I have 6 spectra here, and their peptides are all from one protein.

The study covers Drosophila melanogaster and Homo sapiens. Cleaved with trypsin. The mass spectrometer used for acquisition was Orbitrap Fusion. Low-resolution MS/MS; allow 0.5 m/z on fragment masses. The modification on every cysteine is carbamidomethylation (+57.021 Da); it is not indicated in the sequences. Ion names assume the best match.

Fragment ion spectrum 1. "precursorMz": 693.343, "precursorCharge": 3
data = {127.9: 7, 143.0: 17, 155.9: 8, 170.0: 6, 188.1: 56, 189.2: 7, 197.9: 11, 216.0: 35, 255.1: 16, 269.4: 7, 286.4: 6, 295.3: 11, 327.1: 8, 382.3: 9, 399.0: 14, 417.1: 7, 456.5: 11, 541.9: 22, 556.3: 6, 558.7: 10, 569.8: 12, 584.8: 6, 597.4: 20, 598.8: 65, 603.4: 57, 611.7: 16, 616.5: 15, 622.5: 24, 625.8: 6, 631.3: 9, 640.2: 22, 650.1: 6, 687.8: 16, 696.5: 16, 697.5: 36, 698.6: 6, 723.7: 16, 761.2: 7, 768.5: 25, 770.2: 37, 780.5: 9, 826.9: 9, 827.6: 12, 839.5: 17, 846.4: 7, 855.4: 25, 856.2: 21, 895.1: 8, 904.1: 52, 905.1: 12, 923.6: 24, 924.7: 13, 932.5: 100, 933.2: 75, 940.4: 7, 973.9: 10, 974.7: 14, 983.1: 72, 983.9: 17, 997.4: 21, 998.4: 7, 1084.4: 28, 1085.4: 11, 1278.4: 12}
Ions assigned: 697.5: y6; 768.5: y7; 839.5: y8; 940.4: y9; 997.4: y10; 1084.4: y11; 640.2: y13(2+); 696.5: y14(2+); 770.2: y15(2+); 826.9: y16(2+); 855.4: y17(2+); 904.1: y18(2+); 603.4: y18(3+); 932.5: y19(2+); 983.1: y20(2+); 569.8: b12(2+); 895.1: y18-H2O(2+); 611.7: y12(2+) or b13-H2O(2+); 923.6: y19-H2O(2+) or y9-NH3; 698.6: y6+i; 998.4: y10+i; 1085.4: y11+i
Suggested sequence: ITGPGNFIGHSGTAAVGCSFK (confidence 99%)

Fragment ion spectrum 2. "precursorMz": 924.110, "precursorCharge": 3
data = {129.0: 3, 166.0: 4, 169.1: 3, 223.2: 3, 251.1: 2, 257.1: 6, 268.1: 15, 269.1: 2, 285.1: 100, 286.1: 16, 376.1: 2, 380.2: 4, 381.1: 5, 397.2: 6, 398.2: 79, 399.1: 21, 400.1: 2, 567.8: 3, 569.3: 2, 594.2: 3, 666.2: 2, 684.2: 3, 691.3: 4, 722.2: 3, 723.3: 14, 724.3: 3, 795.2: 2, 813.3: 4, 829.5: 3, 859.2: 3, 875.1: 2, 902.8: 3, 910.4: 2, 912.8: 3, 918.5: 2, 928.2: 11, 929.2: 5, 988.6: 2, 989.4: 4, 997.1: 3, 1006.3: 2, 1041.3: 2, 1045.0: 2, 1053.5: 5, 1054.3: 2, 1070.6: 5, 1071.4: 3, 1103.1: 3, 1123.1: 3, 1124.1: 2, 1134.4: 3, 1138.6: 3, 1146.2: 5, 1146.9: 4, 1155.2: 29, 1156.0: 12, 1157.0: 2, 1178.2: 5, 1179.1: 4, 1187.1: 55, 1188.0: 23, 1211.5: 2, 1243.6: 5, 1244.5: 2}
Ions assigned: 381.1: y3; 594.2: y5; 722.2: y6; 859.2: y7; 1006.3: y8; 1134.4: y9; 567.8: y9(2+); 723.3: y12(2+); 1103.1: y19(2+); 1138.6: y20(2+); 1187.1: y21(2+); 1243.6: y22(2+); 285.1: b2; 398.2: b3; 1146.2: b20(2+); 129.0: y1-H2O; 268.1: b2-NH3; 380.2: b3-H2O; 257.1: a2; 399.1: b3+i
Suggested sequence: FHIPAVESAEEDPVDKFHQNVM[Oxidation]SK (confidence 99%)

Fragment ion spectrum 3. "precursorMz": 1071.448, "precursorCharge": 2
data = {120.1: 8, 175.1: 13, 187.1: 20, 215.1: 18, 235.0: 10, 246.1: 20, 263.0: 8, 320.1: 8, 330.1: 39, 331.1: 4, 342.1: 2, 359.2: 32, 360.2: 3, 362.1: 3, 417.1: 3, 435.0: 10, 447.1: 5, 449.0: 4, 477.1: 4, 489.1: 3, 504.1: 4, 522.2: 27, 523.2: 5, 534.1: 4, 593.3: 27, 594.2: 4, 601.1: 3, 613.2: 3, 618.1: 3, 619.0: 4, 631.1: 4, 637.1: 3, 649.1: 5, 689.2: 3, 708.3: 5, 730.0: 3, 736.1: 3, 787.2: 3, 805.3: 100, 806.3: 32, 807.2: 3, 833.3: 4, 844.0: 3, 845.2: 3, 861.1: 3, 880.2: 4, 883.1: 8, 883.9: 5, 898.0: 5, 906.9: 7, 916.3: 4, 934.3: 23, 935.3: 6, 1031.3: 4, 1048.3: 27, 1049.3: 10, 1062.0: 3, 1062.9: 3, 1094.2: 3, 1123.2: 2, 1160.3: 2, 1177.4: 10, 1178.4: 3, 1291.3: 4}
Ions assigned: 175.1: y1; 246.1: y2; 359.2: y3; 522.2: y4; 593.3: y5; 805.3: y7; 934.3: y8; 1048.3: y9; 1177.4: y10; 906.9: y16(2+); 215.1: b2; 330.1: b3; 477.1: b4; 534.1: b5; 649.1: b6; 736.1: b7; 1094.2: b10; 342.1: y3-NH3; 916.3: y8-H2O; 1031.3: y9-NH3; 631.1: b6-H2O; 187.1: a2; 449.0: a4; 120.1: imm. F; 360.2: y3+i; 523.2: y4+i; 594.2: y5+i; 806.3: y7+i; 935.3: y8+i; 1049.3: y9+i; 1178.4: y10+i
Suggested sequence: DVDFGDSDNENEPDAYLAR (confidence 99%)

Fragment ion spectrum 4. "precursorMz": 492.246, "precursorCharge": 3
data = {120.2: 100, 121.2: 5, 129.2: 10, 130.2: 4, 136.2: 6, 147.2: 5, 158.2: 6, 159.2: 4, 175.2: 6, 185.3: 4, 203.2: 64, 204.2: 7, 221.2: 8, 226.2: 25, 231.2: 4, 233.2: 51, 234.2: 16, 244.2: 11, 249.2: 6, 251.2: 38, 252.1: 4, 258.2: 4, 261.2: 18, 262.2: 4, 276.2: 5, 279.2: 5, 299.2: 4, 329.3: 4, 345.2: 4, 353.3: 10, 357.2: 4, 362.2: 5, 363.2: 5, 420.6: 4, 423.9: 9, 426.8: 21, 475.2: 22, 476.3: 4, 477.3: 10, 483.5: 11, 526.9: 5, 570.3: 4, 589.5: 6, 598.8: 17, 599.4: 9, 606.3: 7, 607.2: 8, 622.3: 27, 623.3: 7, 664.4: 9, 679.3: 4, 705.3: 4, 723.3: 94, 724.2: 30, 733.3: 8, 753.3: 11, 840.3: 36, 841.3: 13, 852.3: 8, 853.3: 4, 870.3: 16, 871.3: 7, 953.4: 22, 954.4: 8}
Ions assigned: 147.2: y1; 606.3: y5; 753.3: y6; 840.3: y7; 420.6: y7(2+); 953.4: y8; 477.3: y8(2+); 526.9: y9(2+); 570.3: y10(2+); 598.8: y11(2+); 664.4: y12(2+); 279.2: b2; 251.2: a2; 120.2: imm. F; 841.3: y7+i; 954.4: y8+i
Suggested sequence: FMGSVLSFDKESK (confidence 99%)

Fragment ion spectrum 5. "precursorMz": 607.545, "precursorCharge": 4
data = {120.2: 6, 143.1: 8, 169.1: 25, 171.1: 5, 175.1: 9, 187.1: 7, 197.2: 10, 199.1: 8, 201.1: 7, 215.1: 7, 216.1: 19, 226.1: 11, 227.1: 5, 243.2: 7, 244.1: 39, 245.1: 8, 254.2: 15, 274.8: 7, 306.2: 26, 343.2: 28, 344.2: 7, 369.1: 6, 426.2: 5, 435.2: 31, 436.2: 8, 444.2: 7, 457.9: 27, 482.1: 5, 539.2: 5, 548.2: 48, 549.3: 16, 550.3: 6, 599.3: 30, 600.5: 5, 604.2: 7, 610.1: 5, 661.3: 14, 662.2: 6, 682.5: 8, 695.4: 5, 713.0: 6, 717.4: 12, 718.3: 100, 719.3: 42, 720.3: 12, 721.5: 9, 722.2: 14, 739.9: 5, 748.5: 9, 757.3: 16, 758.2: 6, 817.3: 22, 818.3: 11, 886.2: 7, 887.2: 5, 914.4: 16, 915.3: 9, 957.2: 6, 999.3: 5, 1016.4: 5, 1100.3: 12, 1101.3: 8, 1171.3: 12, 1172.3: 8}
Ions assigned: 175.1: y1; 306.2: y2; 435.2: y3; 548.2: y4; 274.8: y4(2+); 661.3: y5; 718.3: y6; 817.3: y7; 914.4: y8; 457.9: y8(2+); 1100.3: y10; 244.1: b2; 343.2: b3; 444.2: b4; 722.2: b12(2+); 757.3: b13(2+); 599.3: y11-H2O(2+); 226.1: b2-H2O; 426.2: b4-H2O; 539.2: b5-H2O; 748.5: b13-H2O(2+); 216.1: a2; 120.2: imm. F; 436.2: y3+i; 549.3: y4+i; 662.2: y5+i; 719.3: y6+i; 818.3: y7+i; 915.3: y8+i; 1101.3: y10+i
Suggested sequence: NEVTLEFHQNDDAPVGLLEMR (confidence 99%)

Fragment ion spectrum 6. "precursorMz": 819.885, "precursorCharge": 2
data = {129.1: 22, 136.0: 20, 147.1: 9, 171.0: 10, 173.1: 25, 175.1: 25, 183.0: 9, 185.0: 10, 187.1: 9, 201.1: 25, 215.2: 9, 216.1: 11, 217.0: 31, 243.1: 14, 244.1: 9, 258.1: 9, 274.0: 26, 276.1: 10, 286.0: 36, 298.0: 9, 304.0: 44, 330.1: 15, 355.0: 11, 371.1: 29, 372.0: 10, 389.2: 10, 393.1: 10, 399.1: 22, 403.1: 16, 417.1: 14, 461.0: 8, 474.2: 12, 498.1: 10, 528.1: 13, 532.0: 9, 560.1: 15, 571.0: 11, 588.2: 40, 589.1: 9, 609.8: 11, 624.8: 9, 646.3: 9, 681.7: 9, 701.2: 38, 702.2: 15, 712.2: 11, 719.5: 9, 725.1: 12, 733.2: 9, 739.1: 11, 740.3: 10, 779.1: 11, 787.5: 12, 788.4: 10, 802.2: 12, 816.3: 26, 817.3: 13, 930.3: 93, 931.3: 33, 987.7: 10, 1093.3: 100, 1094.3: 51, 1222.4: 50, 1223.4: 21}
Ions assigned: 175.1: y1; 274.0: y2; 403.1: y3; 474.2: y4; 588.2: y5; 701.2: y6; 816.3: y7; 930.3: y8; 1093.3: y9; 1222.4: y10; 217.0: b2; 304.0: b3; 417.1: b4; 286.0: b3-H2O; 399.1: b4-H2O; 528.1: b5-H2O; 276.1: a3; 389.2: a4; 136.0: imm. Y; 589.1: y5+i; 702.2: y6+i; 817.3: y7+i; 931.3: y8+i; 1094.3: y9+i; 1223.4: y10+i
Suggested sequence: TDSLEYNDINAEVR (confidence 99%)

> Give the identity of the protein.
FACT complex subunit Ssrp1 (Ssrp, Q05344, Drosophila melanogaster).

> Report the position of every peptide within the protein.
TDSLEYNDINAEVR (2-15), FMGSVLSFDKESK (114-126), NEVTLEFHQNDDAPVGLLEMR (144-164), FHIPAVESAEEDPVDKFHQNVMSK (165-188), ITGPGNFIGHSGTAAVGCSFK (326-346), DVDFGDSDNENEPDAYLAR (437-455).

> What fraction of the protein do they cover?
112 of 723 residues (15%).